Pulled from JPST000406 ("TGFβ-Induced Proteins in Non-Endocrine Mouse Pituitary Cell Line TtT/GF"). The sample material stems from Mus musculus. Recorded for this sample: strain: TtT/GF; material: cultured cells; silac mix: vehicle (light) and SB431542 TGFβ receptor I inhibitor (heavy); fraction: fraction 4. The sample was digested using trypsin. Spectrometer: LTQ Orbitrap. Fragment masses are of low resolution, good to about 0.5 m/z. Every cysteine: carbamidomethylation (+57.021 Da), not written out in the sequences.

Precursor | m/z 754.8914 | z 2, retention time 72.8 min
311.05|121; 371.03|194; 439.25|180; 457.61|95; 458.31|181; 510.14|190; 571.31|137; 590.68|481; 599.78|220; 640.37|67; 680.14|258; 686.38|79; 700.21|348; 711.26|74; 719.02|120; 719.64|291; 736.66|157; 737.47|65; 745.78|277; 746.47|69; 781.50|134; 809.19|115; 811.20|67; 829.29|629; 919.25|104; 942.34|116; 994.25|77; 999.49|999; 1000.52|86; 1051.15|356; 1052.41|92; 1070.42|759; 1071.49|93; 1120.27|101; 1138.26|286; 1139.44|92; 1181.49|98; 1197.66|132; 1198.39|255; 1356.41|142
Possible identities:
* FYQAGLEELSFAK[Label:13C(6)], probability 99%
Modifications: a heavy SILAC label on K13; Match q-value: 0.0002; Measured neutral mass: 1507.768 Da
Peak identities: [(311.05, "b2"), (371.03, "y3"), (439.25, "b3"), (458.31, "y4"), (510.14, "b4"), (571.31, "y5"), (590.68, "y11-H2O^2+"), (599.78, "y11^2+"), (680.14, "b6"), (700.21, "y6"), (745.78, "prec-H2O^2+"), (809.19, "b7"), (811.20, "y7-H2O"), (829.29, "y7"), (942.34, "y8"), (999.49, "y9"), (1000.52, "y9 isotope"), (1051.15, "b9"), (1052.41, "y10-H2O"), (1070.42, "y10"), (1071.49, "y10 isotope"), (1120.27, "b10-H2O"), (1138.26, "b10"), (1139.44, "b10 isotope"), (1181.49, "y11-NH3"), (1198.39, "y11"), (1356.41, "b12")]